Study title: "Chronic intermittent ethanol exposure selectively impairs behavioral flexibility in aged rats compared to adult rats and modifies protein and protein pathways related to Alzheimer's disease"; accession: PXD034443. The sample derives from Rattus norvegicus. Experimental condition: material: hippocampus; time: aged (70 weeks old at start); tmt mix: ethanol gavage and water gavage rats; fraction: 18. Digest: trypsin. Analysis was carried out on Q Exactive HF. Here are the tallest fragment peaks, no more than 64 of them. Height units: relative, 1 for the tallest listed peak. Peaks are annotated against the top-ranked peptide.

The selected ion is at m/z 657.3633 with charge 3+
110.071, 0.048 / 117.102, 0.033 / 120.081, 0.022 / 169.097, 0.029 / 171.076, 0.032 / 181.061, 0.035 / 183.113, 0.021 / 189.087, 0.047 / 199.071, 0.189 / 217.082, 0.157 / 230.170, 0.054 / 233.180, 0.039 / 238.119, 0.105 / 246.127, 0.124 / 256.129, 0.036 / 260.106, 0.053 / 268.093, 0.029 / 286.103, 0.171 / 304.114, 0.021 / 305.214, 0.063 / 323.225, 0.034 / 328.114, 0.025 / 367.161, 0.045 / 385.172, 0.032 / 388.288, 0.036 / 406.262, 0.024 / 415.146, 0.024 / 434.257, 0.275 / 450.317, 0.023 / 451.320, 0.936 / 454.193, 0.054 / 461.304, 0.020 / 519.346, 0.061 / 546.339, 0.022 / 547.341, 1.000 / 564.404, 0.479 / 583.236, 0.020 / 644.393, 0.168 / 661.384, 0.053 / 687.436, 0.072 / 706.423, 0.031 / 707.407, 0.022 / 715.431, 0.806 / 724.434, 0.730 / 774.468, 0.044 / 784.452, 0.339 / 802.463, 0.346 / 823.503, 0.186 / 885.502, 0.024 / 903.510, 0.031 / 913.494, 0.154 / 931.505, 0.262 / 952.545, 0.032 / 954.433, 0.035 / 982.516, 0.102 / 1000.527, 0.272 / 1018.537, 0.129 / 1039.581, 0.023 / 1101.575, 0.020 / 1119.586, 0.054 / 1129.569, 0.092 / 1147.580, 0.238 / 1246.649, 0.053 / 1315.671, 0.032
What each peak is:
- 451.320: y_1 +K[TMTpro]
- 564.404: y_2 +I
- 724.434: y_3 +C[Carbamidomethyl]
- 823.503: y_4 +V
- 952.545: y_5 +E
- 1039.581: y_6 +S
- 434.257: b_1 +[TMTpro]-E
- 547.341: b_2 +L
- 644.393: b_3 +P
- 715.431: b_4 +A
- 802.463: b_5 +S
- 931.505: b_6 +E
- 1018.537: b_7 +S
- 1147.580: b_8 +E
- 1246.649: b_9 +V
- 706.423: y_3-H2O
- 707.407: y_3-NH3
- 784.452: b_5-H2O
- 913.494: b_6-H2O
- 1000.527: b_7-H2O
- 1129.569: b_8-H2O
- 406.262: a_1
- 519.346: a_2
- 687.436: a_4
- 774.468: a_5
- 903.510: a_6
- 1119.586: a_8
- 169.097: internal-PA
- 189.087: internal-SE-CO
- 199.071: internal-SE-H2O
- 217.082: internal-SE
- 238.119: internal-PAS-H2O
- 256.129: internal-PAS
- 260.106: internal-VC[Carbamidomethyl]
- 286.103: internal-SES-H2O
- 304.114: internal-SES
- 385.172: internal-PASE
- 305.214: tag ion
Interpretation: [TMTpro]-ELPASESEVC[Carbamidomethyl]IK[TMTpro]
Assignment confidence: confident, 99%
Alternatives: none
Mods: a TMTpro tag on the N-terminus, carbamidomethylation on C10 and a TMTpro tag on K12
Elemental formula: C73[13C]14H146N16[15N]4O28S
Theoretical neutral mass: 1969.0687 Da
Explained intensity: 89%
Cleavages seen: 11 of 11
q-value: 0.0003
Measured neutral mass: 1969.068 Da